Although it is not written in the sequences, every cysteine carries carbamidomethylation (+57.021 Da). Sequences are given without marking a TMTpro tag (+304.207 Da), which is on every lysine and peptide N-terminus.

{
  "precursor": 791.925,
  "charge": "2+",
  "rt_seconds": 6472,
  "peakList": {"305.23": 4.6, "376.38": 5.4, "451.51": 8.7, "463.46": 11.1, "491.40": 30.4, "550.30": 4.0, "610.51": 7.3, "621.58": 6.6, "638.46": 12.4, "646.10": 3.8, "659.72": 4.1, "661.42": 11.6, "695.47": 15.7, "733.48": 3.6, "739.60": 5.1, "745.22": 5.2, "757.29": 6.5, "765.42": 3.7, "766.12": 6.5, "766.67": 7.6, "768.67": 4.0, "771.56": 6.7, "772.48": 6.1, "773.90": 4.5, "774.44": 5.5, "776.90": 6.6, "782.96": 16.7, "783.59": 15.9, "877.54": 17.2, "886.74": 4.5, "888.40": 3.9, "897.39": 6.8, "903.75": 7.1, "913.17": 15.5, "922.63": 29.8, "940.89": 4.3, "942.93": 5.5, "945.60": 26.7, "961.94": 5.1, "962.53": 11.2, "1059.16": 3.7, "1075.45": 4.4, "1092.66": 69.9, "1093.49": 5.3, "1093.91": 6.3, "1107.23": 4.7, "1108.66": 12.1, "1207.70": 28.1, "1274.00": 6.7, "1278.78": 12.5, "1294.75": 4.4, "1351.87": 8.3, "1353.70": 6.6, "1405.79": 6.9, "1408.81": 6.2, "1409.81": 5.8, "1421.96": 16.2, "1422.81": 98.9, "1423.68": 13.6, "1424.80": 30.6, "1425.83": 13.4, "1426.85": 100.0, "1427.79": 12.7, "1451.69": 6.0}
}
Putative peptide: WFGVQWVSNR, near certain, 99%
Calculated monoisotopic mass: 1581.8377 Da | Bonds covered: 8 of 9 | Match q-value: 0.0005 | Protein's organism: Mus musculus | Neutral mass: 1581.835 Da | Peptide ends: one end was not made by the enzyme
Assigned peaks: y3 376.38, a1 463.46, b1 491.40, a2 610.51, b2 638.46, y5 661.42, b3 695.47, a4 766.67, y6-H2O 771.56, p-H2O++ 782.96, b5 922.63, y8 945.60, y9 1092.66, y9 isotope 1093.49, b6 1108.66, b7 1207.70, b8 1294.75, b9 1408.81, b9 isotope 1409.81

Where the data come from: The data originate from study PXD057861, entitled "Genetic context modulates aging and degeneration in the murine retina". Sample from Mus musculus. The peptides come from proteins digested with trypsin. Instrument used: Orbitrap Eclipse. Fragmentation used: CID. The fragment scans are low resolution (about ±0.5 m/z).